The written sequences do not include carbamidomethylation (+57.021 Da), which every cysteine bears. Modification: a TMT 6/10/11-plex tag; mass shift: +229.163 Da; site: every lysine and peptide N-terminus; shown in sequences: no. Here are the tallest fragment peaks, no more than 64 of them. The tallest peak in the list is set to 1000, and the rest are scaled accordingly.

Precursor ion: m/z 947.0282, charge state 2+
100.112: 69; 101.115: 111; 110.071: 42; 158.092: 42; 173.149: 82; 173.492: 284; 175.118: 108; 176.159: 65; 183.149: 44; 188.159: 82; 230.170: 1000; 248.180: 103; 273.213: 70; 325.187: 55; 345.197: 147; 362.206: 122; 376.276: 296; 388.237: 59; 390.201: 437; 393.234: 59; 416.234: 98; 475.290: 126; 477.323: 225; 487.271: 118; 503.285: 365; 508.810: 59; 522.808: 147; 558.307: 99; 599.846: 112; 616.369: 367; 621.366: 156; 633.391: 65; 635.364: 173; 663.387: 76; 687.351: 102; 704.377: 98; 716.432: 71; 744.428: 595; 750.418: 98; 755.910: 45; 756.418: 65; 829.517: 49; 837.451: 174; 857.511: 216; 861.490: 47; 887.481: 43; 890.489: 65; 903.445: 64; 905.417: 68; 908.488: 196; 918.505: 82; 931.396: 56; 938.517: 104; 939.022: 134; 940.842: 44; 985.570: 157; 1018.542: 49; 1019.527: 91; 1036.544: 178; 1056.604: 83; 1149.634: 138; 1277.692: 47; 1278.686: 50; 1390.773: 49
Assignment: CLLQIQASSGETK
P(correct): 99%
Modifications: only the fixed ones; Elemental formula: C75[13C]8H143N19[15N]2O26S; Theoretical neutral mass: 1892.0443 Da; Precursor mass error: -1.3 ppm; Cleavages seen: 11 of 12; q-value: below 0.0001; Source protein: Mitochondrial carnitine/acylcarnitine carrier protein (SLC25A20, A0A8D1QS37); Position in protein: 136-148; Species: Sus scrofa
Fragment annotation:
| m/z | ion |
|---|---|
| 230.170 | whole tag |
| 362.206 | a1 |
| 376.276 | y1 |
| 390.201 | b1 |
| 475.290 | a2 |
| 477.323 | y2 |
| 503.285 | b2 |
| 616.369 | b3 |
| 663.387 | y4 |
| 716.432 | a4 |
| 744.428 | b4 |
| 750.418 | y5 |
| 829.517 | a5 |
| 837.451 | y6 |
| 857.511 | b5 |
| 908.488 | y7 |
| 938.517 | precursor-NH3^2 |
| 939.022 | precursor-NH3^2 13C |
| 985.570 | b6 |
| 1018.542 | y8-H2O |
| 1019.527 | y8-NH3 |
| 1036.544 | y8 |
| 1056.604 | b7 |
| 1149.634 | y9 |
| 1277.692 | y10 |
| 1278.686 | y10 13C |
| 1390.773 | y11 |
Probably co-isolated: DAAAEKPGAPGSPLNVQCLNVNR [z=3] - y1 175.118, b2 416.234, b3 487.271, b4 558.307, b5 687.351, y7 903.445

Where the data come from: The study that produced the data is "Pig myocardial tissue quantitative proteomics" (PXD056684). Organism of origin: Sus scrofa domesticus. Recorded for this sample: strain: Large White; material: myocardial tissue. Enzymatic digestion was performed using trypsin. Instrument: Orbitrap Fusion (fragmentation by HCD).